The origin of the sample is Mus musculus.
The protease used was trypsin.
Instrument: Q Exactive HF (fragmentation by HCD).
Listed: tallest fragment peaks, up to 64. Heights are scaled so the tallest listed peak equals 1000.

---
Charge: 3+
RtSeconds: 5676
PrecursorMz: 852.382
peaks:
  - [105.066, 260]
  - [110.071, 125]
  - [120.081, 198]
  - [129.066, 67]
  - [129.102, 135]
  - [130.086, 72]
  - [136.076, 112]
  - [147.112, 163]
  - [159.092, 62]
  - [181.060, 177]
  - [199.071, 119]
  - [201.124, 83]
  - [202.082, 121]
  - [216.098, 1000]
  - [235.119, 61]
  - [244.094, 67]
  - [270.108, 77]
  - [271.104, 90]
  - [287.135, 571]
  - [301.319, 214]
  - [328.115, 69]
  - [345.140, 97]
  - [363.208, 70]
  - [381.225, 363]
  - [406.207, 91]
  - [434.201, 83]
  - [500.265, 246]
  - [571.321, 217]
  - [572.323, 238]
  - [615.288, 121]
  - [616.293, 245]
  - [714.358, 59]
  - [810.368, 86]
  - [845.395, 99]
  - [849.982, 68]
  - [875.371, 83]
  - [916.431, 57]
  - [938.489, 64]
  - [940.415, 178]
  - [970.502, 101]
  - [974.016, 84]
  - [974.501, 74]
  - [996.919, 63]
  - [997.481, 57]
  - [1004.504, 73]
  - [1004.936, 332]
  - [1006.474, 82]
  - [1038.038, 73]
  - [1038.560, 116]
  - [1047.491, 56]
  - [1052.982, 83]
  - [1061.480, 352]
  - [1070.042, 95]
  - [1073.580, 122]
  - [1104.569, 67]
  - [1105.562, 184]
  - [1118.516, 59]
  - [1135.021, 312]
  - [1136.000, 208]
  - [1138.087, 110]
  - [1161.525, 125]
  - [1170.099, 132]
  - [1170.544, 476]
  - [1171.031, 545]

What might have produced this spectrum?
SQAFIEMETREDAMAMVDHCLK, confident

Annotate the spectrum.
| m/z | ion |
|---|---|
| 110.071 | immonium H |
| 120.081 | immonium F |
| 129.102 | y1-H2O |
| 130.086 | y1-NH3 |
| 147.112 | y1 |
| 199.071 | b2-NH3 |
| 216.098 | b2 |
| 270.108 | b3-NH3 |
| 287.135 | b3 |
| 363.208 | y3 |
| 406.207 | a4 |
| 434.201 | b4 |
| 500.265 | y4 |
| 615.288 | y5 |
| 714.358 | y6 |
| 810.368 | y14^2 |
| 845.395 | y7 |
| 916.431 | y8 |
| 940.415 | y16^2 |
| 1004.936 | y17^2 |
| 1047.491 | y9 |
| 1052.982 | y18-NH3^2 |
| 1061.480 | y18^2 |
| 1118.516 | y10 |
| 1135.021 | y19^2 |
| 1161.525 | y20-H2O^2 |
| 1170.544 | y20^2 |